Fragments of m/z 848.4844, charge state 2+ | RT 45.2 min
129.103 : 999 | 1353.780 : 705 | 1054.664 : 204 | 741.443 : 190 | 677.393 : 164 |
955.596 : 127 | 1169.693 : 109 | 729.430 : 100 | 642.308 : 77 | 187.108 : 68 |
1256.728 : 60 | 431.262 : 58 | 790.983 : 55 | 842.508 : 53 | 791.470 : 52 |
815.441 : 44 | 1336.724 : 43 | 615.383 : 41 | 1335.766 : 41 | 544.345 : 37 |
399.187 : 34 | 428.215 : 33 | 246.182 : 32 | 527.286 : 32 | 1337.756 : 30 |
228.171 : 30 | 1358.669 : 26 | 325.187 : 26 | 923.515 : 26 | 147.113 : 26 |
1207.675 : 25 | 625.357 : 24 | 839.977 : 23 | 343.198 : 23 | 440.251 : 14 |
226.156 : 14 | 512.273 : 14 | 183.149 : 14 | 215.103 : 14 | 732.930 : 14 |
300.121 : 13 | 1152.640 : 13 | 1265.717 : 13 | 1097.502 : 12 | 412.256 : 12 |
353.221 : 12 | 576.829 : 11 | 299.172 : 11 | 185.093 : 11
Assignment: DVKPSN(deam)VLINALGQVK
Assignment confidence: high
Mods: deamidation on N6; Chemical formula: C75H130N20O24; Calculated monoisotopic mass: 1694.9567 Da; Source protein: Dual specificity mitogen-activated protein kinase kinase 6 (MAP2K6, P52564); Residues: 179-194; Order not fixed by the main ion series: G13-Q14
Explained peaks: 129.103 [y(1)-H2O], 147.113 [y(1)], 185.093 [int PS], 187.108 [a(2)], 215.103 [b(2)], 226.156 [int KP], 228.171 [y(2)-H2O], 246.182 [y(2)], 299.172 [int INA], 300.121 [int PSN(deam)], 325.187 [b(3)-H2O], 343.198 [b(3)], 399.187 [int PSN(deam)V], 412.256 [a(4)], 428.215 [int KPSN(deam)], 431.262 [y(4)], 440.251 [b(4)], 512.273 [int PSN(deam)VL], 527.286 [b(5)], 544.345 [y(5)], 615.383 [y(6)], 625.357 [int PSN(deam)VLI], 642.308 [b(6)], 677.393 [y(13)(2+)], 729.430 [y(7)], 732.930 [y(14)-NH3(2+)], 741.443 [y(14)(2+)], 790.983 [y(15)(2+)], 839.977 [precursor-NH3(2+)], 842.508 [y(8)], 955.596 [y(9)], 1054.664 [y(10)], 1152.640 [b(11)], 1169.693 [y(11)], 1256.728 [y(12)], 1265.717 [b(12)], 1335.766 [y(13)-H2O], 1353.780 [y(13)]

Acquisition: Taxonomy: Homo sapiens. Digestion was done with trypsin. Fragmented by HCD.